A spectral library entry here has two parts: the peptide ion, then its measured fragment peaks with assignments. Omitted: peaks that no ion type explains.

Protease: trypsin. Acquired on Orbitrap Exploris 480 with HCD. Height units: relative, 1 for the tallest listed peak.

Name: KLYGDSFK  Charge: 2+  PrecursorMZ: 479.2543
120.080 [0.17] "imm F"
129.102 [1.00] "y(1)-18"
130.086 [0.17] "y(1)-17"
136.075 [0.11] "imm Y"
147.112 [0.32] "y(1)"
207.112 [0.03] "SF-28 internal"
214.191 [0.03] "a(2)"
221.092 [0.02] "YG internal"
224.175 [0.05] "b(2)-18"
225.158 [0.05] "b(2)-17"
235.107 [0.02] "SF internal"
242.185 [0.05] "b(2)"
260.087 [0.03] "GDS internal"
276.169 [0.06] "y(2)-18"
277.152 [0.02] "y(2)-17"
294.180 [0.36] "y(2)"
336.119 [0.05] "YGD internal"
381.211 [0.18] "y(3)"
387.241 [0.02] "b(3)-18"
407.154 [0.02] "GDSF internal"
423.148 [0.04] "YGDS internal"
470.739 [0.03] "parent-17^2+"
496.237 [0.05] "y(4)"
535.245 [0.02] "y(5)-18"
553.259 [0.20] "y(5)"
577.295 [0.03] "b(5)"
664.330 [0.03] "b(6)"
698.309 [0.04] "y(6)-18"
716.321 [0.55] "y(6)"
783.399 [0.02] "a(7)"
794.366 [0.01] "b(7)-17"
811.400 [0.03] "b(7)"
829.404 [0.36] "y(7)"
Est. probability: 0.99

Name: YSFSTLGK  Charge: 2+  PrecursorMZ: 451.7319
120.080 [0.15] "imm F"
129.101 [0.06] "y(1)-18"
130.085 [0.03] "y(1)-17"
136.075 [1.00] "imm Y"
147.112 [0.04] "y(1)"
186.123 [0.03] "y(2)-18"
204.133 [0.15] "y(2)"
207.111 [0.04] "SF-28 internal"
223.106 [0.21] "a(2)"
233.092 [0.02] "b(2)-18"
235.106 [0.04] "SF internal"
251.101 [0.05] "b(2)"
317.216 [0.10] "y(3)"
318.143 [0.06] "FST-18 internal"
336.153 [0.02] "FST internal"
418.263 [0.06] "y(4)"
487.286 [0.01] "y(5)-18"
505.295 [0.12] "y(5)"
634.357 [0.01] "y(6)-18"
652.363 [0.16] "y(6)"
721.384 [0.02] "y(7)-18"
739.394 [0.21] "y(7)"
Est. probability: 0.99

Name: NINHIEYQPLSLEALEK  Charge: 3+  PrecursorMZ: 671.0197
110.071 [0.16] "imm H"
129.102 [0.25] "y(1)-18"
136.075 [1.00] "imm Y"
147.112 [0.11] "y(1)"
173.127 [0.07] "LS-28 internal"
183.148 [0.38] "PL-28 internal"
200.139 [0.30] "a(2)"
201.123 [0.10] "LS internal"
211.143 [0.14] "PL internal"
215.138 [0.09] "IE-28 internal"
228.134 [0.08] "b(2)"
243.133 [0.08] "IE internal"
252.108 [0.11] "NH internal"
258.144 [0.09] "y(2)-18"
276.154 [0.13] "y(2)"
280.164 [0.06] "PLS-18 internal"
292.126 [0.12] "YQ internal"
298.175 [0.12] "PLS internal"
314.170 [0.09] "LEA internal"
330.165 [0.09] "SLE internal"
361.184 [0.07] "b(6)^2+"
365.193 [0.11] "INH internal"
389.238 [0.12] "y(3)"
401.202 [0.16] "SLEA internal"
442.716 [0.08] "b(7)^2+"
460.274 [0.25] "y(4)"
479.234 [0.30] "b(4)"
494.231 [0.12] "NHIE internal"
500.288 [0.13] "y(9)^2+"
564.324 [0.10] "a(5)"
589.314 [0.19] "y(5)"
592.318 [0.25] "b(5)"
611.341 [0.14] "PLSLEA internal"
702.400 [0.16] "y(6)"
704.334 [0.12] "b(6)-17"
721.359 [0.89] "b(6)"
789.431 [0.79] "y(7)"
856.426 [0.09] "a(7)"
867.397 [0.06] "b(7)-17"
884.422 [0.40] "b(7)"
902.512 [0.20] "y(8)"
999.569 [0.71] "y(9)"
1012.481 [0.35] "b(8)"
Est. probability: 0.99

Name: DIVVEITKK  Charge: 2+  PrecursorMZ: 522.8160
129.101 [0.21] "y(1)-18"
130.086 [0.04] "y(1)-17"
147.112 [0.08] "y(1)"
171.148 [0.09] "VV-28 internal"
187.143 [0.01] "IT-28 internal"
199.143 [0.07] "VV internal"
201.122 [1.00] "a(2)"
212.138 [0.01] "TK-18 internal"
215.137 [0.02] "IT internal"
229.117 [0.45] "b(2)"
230.149 [0.11] "TK internal"
257.196 [0.01] "y(2)-18"
275.206 [0.07] "y(2)"
326.167 [0.01] "EIT-18 internal"
328.185 [0.17] "b(3)"
342.200 [0.02] "VEI internal"
343.232 [0.01] "ITK internal"
344.180 [0.02] "EIT internal"
359.228 [0.02] "y(6)^2+"
376.253 [0.11] "y(3)"
408.761 [0.06] "y(7)^2+"
441.267 [0.02] "IVVE internal"
443.248 [0.04] "VEIT internal"
465.300 [0.01] "y(8)^2+"
489.337 [0.08] "y(4)"
600.366 [0.04] "y(5)-18"
618.379 [0.22] "y(5)"
699.438 [0.02] "y(6)-18"
717.447 [0.34] "y(6)"
798.503 [0.02] "y(7)-18"
816.515 [0.39] "y(7)"
Est. probability: 0.99

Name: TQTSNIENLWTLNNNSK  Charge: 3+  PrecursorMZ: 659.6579
129.102 [0.86] "y(1)-18"
130.086 [0.27] "y(1)-17"
147.113 [0.54] "y(1)"
159.092 [1.00] "imm W"
212.101 [0.11] "b(2)-18"
230.113 [0.24] "b(2)"
234.146 [0.15] "y(2)"
348.185 [0.09] "y(3)"
532.236 [0.12] "b(5)"
559.241 [0.16] "y(5)-17"
576.274 [0.23] "y(5)"
627.307 [0.13] "b(6)-18"
628.298 [0.10] "b(6)-17"
645.316 [0.13] "b(6)"
689.359 [0.30] "y(6)"
773.386 [0.12] "y(7)-17"
790.403 [0.62] "y(7)"
958.481 [0.13] "y(8)-18"
959.464 [0.15] "y(8)-17"
976.484 [0.35] "y(8)"
Est. probability: 0.99